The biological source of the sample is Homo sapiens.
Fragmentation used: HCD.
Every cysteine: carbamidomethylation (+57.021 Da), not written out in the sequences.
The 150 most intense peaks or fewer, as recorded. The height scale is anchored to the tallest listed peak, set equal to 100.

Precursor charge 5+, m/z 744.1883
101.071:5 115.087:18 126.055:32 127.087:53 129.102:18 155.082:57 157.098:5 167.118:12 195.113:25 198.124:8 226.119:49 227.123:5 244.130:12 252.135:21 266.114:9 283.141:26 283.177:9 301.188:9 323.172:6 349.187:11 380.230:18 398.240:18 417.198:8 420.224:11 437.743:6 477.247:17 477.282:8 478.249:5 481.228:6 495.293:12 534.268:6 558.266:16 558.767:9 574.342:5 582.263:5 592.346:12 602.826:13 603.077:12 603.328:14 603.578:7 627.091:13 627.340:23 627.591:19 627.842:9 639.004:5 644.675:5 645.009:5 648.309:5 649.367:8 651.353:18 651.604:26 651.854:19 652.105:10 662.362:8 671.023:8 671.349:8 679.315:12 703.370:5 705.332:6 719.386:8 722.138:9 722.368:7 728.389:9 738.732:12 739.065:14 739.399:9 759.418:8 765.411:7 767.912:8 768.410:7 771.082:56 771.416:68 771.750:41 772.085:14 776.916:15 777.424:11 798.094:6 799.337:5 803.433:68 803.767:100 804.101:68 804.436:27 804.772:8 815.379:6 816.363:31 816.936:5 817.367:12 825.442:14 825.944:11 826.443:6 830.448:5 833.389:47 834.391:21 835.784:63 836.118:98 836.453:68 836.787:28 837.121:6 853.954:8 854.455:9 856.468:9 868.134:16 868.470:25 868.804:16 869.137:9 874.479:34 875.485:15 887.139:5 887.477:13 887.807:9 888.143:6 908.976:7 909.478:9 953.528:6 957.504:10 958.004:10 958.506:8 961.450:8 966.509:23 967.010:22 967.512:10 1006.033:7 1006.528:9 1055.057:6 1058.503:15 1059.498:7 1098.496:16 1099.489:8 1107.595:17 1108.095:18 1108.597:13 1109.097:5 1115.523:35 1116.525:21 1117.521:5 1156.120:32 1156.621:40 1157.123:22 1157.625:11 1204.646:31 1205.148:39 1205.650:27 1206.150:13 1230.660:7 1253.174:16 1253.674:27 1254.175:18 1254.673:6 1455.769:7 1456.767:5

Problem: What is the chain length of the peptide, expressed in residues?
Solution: 39 residues.

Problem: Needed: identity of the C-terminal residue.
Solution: Residue: lysine (K).

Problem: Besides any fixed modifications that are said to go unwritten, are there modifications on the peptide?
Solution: No, there is none to report.

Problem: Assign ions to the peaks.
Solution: 301.188 is y(3), 398.240 is y(4), 495.293 is y(5), 592.346 is y(6), 649.367 is y(7), 874.479 is y(9), 437.743 is y(9)^2, 1230.660 is y(13), 1455.769 is y(15), 728.389 is y(15)^2, 776.916 is y(16)^2, 825.442 is y(17)^2, 853.954 is y(18)^2, 966.509 is y(20)^2, 644.675 is y(20)^3, 1107.595 is y(23)^2, 738.732 is y(23)^3, 1156.120 is y(24)^2, 771.082 is y(24)^3, 1204.646 is y(25)^2, 803.433 is y(25)^3, 1253.174 is y(26)^2, 835.784 is y(26)^3, 868.134 is y(27)^3, 887.139 is y(28)^3, 155.082 is b(2), 252.135 is b(3), 349.187 is b(4), 477.247 is b(5), 534.268 is b(6), 705.332 is b(8), 833.389 is b(9), 1058.503 is b(11), 1115.523 is b(12), 129.102 is y(1)-H2O, 283.177 is y(3)-H2O, 380.230 is y(4)-H2O, 671.349 is y(14)-NH3^2, 816.936 is y(17)-NH3^2, 815.379 is b(9)-H2O, 816.363 is b(9)-NH3, 1098.496 is b(12)-NH3, 127.087 is a(2), 167.118 is int(PP-CO), 195.113 is int(PP), 198.124 is int(PQ-CO), 226.119 is int(PQ), 283.141 is int(PQG), 323.172 is int(PPQ), 420.224 is int(PPPQ), 477.282 is int(PPPGK), 582.263 is int(PQGGNQ), 101.071 is imm. Q, 227.123 is int(PQ) iso1, 478.249 is b(5) iso1, 645.009 is y(20)^3 iso1, 739.065 is y(23)^3 iso1, 739.399 is y(23)^3 iso2, 771.416 is y(24)^3 iso1, 771.750 is y(24)^3 iso2, 772.085 is y(24)^3 iso3, 777.424 is y(16)^2 iso1, 803.767 is y(25)^3 iso1, 804.101 is y(25)^3 iso2, 804.436 is y(25)^3 iso3, 817.367 is b(9)-NH3 iso1, 825.944 is y(17)^2 iso1, 826.443 is y(17)^2 iso2, 834.391 is b(9) iso1, 836.118 is y(26)^3 iso1, 836.453 is y(26)^3 iso2, 836.787 is y(26)^3 iso3, 854.455 is y(18)^2 iso1, 868.470 is y(27)^3 iso1, 868.804 is y(27)^3 iso2, 869.137 is y(27)^3 iso3, 875.485 is y(9) iso1, 887.477 is y(28)^3 iso1, 887.807 is y(28)^3 iso2, 888.143 is y(28)^3 iso3, 967.010 is y(20)^2 iso1, 967.512 is y(20)^2 iso2, 1059.498 is b(11) iso1, 1108.095 is y(23)^2 iso1, 1108.597 is y(23)^2 iso2, 1109.097 is y(23)^2 iso3, 1116.525 is b(12) iso1, 1117.521 is b(12) iso2, 1156.621 is y(24)^2 iso1, 1157.123 is y(24)^2 iso2, 1157.625 is y(24)^2 iso3, 1205.148 is y(25)^2 iso1, 1205.650 is y(25)^2 iso2, 1206.150 is y(25)^2 iso3, 1253.674 is y(26)^2 iso1, 1254.175 is y(26)^2 iso2, 1254.673 is y(26)^2 iso3, 1456.767 is y(15) iso1

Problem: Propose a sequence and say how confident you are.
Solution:
- GPPPQGGNQPQGPPPPPGKPQGPPPQGGNKPQGPPPPGK [firm, 98%]

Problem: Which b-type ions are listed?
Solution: b2, b3, b4, b5, b6, b8, b9, b11 and b12.